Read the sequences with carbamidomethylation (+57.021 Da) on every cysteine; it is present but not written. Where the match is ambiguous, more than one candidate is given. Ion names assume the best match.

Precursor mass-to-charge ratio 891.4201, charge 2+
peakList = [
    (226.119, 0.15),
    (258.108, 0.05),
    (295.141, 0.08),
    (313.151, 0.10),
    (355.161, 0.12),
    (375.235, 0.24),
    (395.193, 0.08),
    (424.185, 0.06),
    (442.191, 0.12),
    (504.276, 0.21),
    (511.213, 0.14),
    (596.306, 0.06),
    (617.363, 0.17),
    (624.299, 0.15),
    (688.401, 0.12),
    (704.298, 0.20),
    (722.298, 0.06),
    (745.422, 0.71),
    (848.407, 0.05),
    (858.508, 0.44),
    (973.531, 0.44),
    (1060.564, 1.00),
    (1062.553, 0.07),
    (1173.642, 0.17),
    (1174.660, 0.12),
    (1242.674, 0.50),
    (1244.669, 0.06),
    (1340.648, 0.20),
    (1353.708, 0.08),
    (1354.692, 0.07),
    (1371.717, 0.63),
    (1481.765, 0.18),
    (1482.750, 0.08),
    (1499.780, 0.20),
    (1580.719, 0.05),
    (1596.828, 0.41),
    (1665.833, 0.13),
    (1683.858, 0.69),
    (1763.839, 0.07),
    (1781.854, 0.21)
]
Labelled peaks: 1060.564 [y10]; 745.422 [y7]; 1371.717 [y13-H3PO4]; 1242.674 [y12-H3PO4]; 973.531 [y9]; 858.508 [y8]; 1596.828 [y15-H3PO4]; 375.235 [y3]; 504.276 [y4]; 1499.780 [y14-H3PO4]; 1340.648 [y12]; 1173.642 [y11]; 617.363 [y5]; 624.299 [b6-H3PO4]; 226.119 [int. PQ]; 511.213 [b5-H3PO4]; 442.191 [b4]; 355.161 [int. PQE]; 688.401 [y6]; 313.151 [b3]; 295.141 [b3-H2O]; 424.185 [b4-H2O]; 1580.719 [y14-NH3]; 258.108 [int. QE]
Shortlist:
- SPQES[Phospho]LSDLGAIESLR, 99%
Theoretical neutral mass: 1780.8244 Da; Precursor error: +0.7 ppm; Bonds covered: 11 of 15; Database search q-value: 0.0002; Protein: Syndetin (VPS50, Q96JG6); Position in protein: 15-30; Precursor neutral mass: 1780.826 Da; Stretches of unproven order: S1-Q3, S14-R16

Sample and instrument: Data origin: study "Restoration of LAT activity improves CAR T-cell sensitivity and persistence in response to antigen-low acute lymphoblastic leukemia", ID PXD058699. Organism(s): Homo sapiens. Proteolytic enzyme: trypsin. These spectra were measured on Q Exactive HF-X. The peak lists were processed by MaxQuant, which moves fragments of known charge to their 1+ m/z.